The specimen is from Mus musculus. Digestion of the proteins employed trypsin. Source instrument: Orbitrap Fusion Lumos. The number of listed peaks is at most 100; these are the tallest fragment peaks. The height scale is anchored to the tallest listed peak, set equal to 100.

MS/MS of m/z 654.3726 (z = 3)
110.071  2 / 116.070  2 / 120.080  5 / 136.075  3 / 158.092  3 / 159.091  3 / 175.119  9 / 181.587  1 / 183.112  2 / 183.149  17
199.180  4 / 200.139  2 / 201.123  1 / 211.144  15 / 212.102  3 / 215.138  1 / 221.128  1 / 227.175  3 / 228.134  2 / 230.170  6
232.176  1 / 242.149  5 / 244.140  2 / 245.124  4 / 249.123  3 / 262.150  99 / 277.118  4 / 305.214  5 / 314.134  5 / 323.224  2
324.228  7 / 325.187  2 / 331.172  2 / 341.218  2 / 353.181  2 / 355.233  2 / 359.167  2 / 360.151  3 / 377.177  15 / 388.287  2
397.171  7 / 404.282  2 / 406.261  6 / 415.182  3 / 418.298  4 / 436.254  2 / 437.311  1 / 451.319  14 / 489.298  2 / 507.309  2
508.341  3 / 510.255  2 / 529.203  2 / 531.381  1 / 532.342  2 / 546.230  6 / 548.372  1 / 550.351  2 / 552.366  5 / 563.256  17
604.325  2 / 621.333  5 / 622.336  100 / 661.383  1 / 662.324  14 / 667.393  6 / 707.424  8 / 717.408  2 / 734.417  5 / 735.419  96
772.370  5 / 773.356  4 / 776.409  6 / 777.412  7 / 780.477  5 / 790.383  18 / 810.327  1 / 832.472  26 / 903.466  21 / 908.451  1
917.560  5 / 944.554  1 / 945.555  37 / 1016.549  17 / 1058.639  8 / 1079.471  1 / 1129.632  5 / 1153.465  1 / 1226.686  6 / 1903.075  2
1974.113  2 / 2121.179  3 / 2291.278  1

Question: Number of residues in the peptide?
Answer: 14 residues in total.

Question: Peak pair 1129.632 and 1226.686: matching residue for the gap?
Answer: The separation is 97.054, consistent with proline (P) at residue mass 97.053.

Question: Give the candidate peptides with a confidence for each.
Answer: (tmtpro)-TTDIPIIIQVWN(deam)SR (0.99)

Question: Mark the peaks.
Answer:
- 158.092: y1-NH3
- 159.091: immonium W
- 175.119: y1
- 183.149: internal IP-CO
- 199.180: internal II-CO
- 200.139: internal QV-CO
- 211.144: internal IP
- 227.175: internal II
- 228.134: internal QV
- 242.149: internal IQ
- 244.140: y2-H2O
- 245.124: y2-NH3
- 262.150: y2
- 305.214: whole tag
- 324.228: internal IPI
- 341.218: internal IQV
- 355.233: internal IIQ
- 359.167: y3-H2O
- 360.151: y3-NH3
- 377.177: y3
- 406.261: b1
- 437.311: internal IPII
- 489.298: b2-H2O
- 507.309: b2
- 546.230: y4-NH3
- 563.256: y4
- 604.325: b3-H2O
- 622.336: b3
- 661.383: y11-H2O(2+)
- 662.324: y5
- 707.424: a4
- 717.408: b4-H2O
- 735.419: b4
- 772.370: y6-H2O
- 773.356: y6-NH3
- 790.383: y6
- 832.472: b5
- 903.466: y7
- 917.560: a6
- 945.555: b6
- 1016.549: y8
- 1058.639: b7
- 1129.632: y9
- 1226.686: y10